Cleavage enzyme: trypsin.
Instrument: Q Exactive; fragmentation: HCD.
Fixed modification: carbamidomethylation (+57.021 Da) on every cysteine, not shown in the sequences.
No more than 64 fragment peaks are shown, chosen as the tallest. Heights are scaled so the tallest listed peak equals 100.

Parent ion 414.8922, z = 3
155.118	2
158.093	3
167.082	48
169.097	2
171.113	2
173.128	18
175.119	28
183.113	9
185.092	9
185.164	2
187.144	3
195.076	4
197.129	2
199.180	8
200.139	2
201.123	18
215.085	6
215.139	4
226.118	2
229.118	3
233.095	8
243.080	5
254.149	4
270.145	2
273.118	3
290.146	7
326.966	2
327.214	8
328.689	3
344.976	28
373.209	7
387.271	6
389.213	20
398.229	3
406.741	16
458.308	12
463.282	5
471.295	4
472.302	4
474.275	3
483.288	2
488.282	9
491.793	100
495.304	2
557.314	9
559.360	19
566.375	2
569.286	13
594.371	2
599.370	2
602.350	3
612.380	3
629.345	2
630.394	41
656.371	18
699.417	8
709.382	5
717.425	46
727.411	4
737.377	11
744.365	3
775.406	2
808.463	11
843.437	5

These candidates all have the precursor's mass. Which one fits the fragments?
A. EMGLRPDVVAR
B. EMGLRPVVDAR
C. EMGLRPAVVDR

C fits best. Matching the b and y ions to the spectrum gives 7 for A, 7 for B and 10 for C.

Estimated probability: 99%
Fragment ions:
  158.09 y1-17
  169.10 int(PA)
  171.11 int(GL)
  175.12 y1
  233.10 a2
  243.08 b2-18
  273.12 y2-17
  290.15 y2
  327.21 int(GLR)
  328.69 y6^2
  389.21 y3
  398.23 y7-17^2
  406.74 y7^2
  463.28 y8^2
  488.28 y4
  491.79 y9^2
  557.31 y10^2
  569.29 b5-18
  656.37 y6
  737.38 b7-18
Likely co-fragmented peptide: LSATAVLR/2 at m/z 415.76, with b2 201.12, b4 373.21, y3 387.27, y4 458.31, y5 559.36, y6 630.39, y7 717.43